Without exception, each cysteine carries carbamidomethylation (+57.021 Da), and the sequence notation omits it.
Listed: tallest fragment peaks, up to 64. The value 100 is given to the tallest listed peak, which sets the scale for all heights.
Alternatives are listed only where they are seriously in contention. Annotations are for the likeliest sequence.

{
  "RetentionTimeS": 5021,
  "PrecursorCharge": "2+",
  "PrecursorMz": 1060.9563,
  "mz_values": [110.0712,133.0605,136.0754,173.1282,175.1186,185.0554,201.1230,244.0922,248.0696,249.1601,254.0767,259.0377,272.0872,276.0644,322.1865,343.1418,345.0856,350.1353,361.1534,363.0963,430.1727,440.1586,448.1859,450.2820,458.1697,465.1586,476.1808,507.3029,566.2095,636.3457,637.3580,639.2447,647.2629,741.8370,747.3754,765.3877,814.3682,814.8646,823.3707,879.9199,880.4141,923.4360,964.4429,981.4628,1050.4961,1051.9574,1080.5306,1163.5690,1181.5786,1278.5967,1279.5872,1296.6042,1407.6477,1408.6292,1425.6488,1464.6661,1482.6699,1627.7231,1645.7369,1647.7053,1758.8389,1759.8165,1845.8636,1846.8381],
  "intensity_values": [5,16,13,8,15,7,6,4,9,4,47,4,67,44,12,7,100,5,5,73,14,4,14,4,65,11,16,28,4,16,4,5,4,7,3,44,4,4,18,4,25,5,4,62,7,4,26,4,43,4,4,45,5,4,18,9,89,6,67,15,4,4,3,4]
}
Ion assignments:
b3-H2O 345.09
y13 1482.67
b3 363.10
y14 1645.74
b4-H2O 458.17
y8 981.46
y11 1296.60
b2 276.06
y6 765.39
y10 1181.58
y4 507.30
y9 1080.53
y7 880.41
y12 1425.65
y14 2+ 823.37
b4 476.18
y5 636.35
y1 175.12
a4 448.19
immonium Y 136.08
y2 322.19
internal YGED 465.16
a2 248.07
y13-H2O 1464.67
internal SI-CO 173.13
y13 2+ 741.84
internal CSI-H2O 343.14
y14-H2O 1627.72
internal SI 201.12
b5 639.24
internal CSI 361.15
internal YGE 350.14
y16 2+ 923.44
y12-H2O 1407.65
y14-NH3 2+ 814.86
y12-NH3 1408.63
y11-NH3 1279.59
p-H2O 2+ 1051.96
y10-H2O 1163.57
y11-H2O 1278.60
y3 450.28
y15 2+ 879.92
y8-NH3 964.44
y14-H2O 2+ 814.37
y6-H2O 747.38
y16 1845.86
Candidates: {"DCSIYGEDTVTDEEGKFR": "99%"}
Formula: C88H133N23O36S; Calculated monoisotopic mass: 2119.9004 Da; Mass error: -1.1 ppm; Cleavages seen: 16 of 17; Source protein: BOS complex subunit NOMO1 (Nomo1, Q6GQT9); Location: 979-996

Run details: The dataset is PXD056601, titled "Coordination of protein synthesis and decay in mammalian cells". The sample originates from Mus musculus. Proteins were proteolysed with trypsin. Fragment spectra were generated by HCD and measured on Orbitrap Exploris 480.